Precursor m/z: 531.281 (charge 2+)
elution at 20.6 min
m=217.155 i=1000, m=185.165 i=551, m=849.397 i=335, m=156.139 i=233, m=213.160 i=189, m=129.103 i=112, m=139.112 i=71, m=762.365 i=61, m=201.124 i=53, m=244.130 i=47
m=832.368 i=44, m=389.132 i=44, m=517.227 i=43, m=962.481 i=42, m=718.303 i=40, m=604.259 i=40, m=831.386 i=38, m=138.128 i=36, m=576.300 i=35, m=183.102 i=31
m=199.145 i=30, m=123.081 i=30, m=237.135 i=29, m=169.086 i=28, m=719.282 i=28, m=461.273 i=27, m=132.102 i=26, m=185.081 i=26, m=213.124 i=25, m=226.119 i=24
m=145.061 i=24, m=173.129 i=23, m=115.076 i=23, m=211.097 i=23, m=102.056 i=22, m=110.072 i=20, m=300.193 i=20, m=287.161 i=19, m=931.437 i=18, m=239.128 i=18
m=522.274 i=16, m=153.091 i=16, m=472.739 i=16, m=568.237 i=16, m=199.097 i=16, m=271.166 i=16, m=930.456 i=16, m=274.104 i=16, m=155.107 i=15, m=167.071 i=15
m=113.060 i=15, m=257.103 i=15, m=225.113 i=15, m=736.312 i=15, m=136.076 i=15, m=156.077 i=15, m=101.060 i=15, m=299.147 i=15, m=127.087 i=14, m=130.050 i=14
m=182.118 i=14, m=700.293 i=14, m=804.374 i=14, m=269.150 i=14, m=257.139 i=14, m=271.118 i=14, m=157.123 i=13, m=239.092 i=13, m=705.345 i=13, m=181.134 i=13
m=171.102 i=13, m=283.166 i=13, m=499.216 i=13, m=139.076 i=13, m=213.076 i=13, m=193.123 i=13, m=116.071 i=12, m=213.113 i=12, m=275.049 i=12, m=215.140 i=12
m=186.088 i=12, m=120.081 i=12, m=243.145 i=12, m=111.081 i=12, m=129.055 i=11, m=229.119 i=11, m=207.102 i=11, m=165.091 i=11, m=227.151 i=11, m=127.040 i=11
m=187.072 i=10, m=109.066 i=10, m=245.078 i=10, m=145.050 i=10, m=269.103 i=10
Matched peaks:
102.056 imm(E)
132.102 y1
185.165 a2
213.160 b2
229.119 y2-17
274.104 int(SGE)
300.193 b3
389.132 int(SGED)
461.273 y4
472.739 y9-18^2+
522.274 precursor-18^2+
576.300 y5
705.345 y6
762.365 y7
831.386 y8-18
832.368 y8-17
849.397 y8
930.456 b9
962.481 y9
Peptide call: VLSGEDKSNI - 0.99
Modifications: none
Formula: C44H76N12O18
Bonds covered: 7 of 9
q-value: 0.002
Residues whose order the peaks leave open: K7-N9

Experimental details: Sample origin: Mus musculus. The sample: material: brain; strain: C57BL/KS; genotype: Lepr db/+; health: lean control; time: age 15 weeks. No protease digestion was performed before the peptides were measured. Fragmentation technique: HCD.